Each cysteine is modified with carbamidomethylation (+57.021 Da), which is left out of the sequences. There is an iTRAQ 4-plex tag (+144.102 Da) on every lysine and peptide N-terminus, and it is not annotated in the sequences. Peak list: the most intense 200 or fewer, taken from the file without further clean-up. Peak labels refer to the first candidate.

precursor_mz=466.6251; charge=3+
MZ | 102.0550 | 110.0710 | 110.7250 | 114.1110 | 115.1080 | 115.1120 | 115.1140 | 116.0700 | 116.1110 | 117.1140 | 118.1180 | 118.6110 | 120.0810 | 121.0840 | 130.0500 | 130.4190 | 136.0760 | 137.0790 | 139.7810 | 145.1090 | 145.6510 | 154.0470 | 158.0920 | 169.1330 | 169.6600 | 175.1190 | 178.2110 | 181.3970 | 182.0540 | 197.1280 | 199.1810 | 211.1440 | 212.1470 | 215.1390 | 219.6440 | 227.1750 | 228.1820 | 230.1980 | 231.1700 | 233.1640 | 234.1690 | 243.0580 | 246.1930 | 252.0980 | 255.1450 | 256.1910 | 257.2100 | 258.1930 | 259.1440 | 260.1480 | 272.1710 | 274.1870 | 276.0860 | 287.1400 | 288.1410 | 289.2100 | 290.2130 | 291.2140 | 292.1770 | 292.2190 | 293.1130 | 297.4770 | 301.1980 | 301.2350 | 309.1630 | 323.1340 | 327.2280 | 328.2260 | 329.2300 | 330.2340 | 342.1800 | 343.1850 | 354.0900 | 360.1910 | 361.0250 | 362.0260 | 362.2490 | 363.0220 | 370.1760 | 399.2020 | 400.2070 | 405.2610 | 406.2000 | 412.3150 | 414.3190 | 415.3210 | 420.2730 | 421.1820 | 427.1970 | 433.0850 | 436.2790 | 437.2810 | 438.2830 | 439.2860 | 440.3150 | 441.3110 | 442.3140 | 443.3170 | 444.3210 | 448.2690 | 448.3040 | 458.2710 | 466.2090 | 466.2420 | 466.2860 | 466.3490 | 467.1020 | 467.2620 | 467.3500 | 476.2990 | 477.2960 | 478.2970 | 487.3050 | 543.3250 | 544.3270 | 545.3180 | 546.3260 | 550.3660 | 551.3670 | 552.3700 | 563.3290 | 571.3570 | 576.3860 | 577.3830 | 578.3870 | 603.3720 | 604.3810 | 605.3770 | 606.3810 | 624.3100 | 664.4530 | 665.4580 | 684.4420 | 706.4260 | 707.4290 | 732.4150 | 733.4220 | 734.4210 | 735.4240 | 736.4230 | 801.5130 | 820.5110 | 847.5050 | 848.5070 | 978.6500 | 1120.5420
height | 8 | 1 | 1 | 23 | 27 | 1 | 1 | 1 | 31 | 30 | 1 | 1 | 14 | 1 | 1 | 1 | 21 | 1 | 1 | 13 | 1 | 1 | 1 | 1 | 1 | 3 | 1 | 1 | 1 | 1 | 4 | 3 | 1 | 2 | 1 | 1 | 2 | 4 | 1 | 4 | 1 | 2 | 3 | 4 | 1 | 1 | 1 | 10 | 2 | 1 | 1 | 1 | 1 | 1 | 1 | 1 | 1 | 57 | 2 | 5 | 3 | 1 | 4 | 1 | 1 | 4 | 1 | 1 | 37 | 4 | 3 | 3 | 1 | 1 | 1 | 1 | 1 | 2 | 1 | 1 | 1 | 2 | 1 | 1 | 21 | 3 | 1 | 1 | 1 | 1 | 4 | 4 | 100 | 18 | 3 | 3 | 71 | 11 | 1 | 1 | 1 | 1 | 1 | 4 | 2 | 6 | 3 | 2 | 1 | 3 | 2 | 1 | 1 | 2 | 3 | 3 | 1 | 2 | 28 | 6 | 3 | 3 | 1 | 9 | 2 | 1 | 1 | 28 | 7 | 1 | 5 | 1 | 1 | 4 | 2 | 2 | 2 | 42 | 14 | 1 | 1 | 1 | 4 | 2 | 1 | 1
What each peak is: y2 438.2830, b3 442.3140, y1 291.2140, b5 734.4210, b2 329.2300, reporter 116.1110, reporter 117.1140, y3 551.3670, b4 605.3770, reporter 115.1080, reporter 114.1110, immonium Y 136.0760, a3 414.3190, y2 M+1 439.2860, immonium F 120.0810, b5 M+1 735.4240, intact tag 145.1090, b3 M+1 443.3170, b1 258.1930, a4 577.3830, immonium E 102.0550, b4 M+1 606.3810, y3 M+1 552.3700, y1 M+1 292.2190, y4 664.4530, a5 706.4260, b2 M+1 330.2340, b6 847.5050, a1 230.1980, LL-CO internal 199.1810, YE internal 293.1130, a3 M+1 415.3210, a4 M+1 578.3870, a5 M+1 707.4290, b6 M+1 848.5070, LL internal 227.1750, immonium Y M+1 137.0790, y2++ 219.6440, reporter 115.1140, a2 301.2350, b3 M+2 444.3210, immonium F M+1 121.0840, y4 M+1 665.4580, b5 M+2 736.4230, reporter 115.1120, y2-H2O 420.2730, IYE internal 406.2000, y1-NH3 274.1870, reporter M+1 118.1180
Hits:
  IAIYELLFK: very high, 99%
Modifications: only the fixed ones
Chemical formula: C64[13C]6H112N12[15N]2O15
Calculated mass: 1396.8574 Da
Error: -2.8 ppm
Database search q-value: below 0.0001
Neutral mass: 1396.853 Da

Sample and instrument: In terms of species, the sample is from Mus musculus. Recorded for this sample: material: sperm; itraq mix: Cmtm4 knockout and wild type. The digesting enzyme was trypsin. Measured on Q Exactive.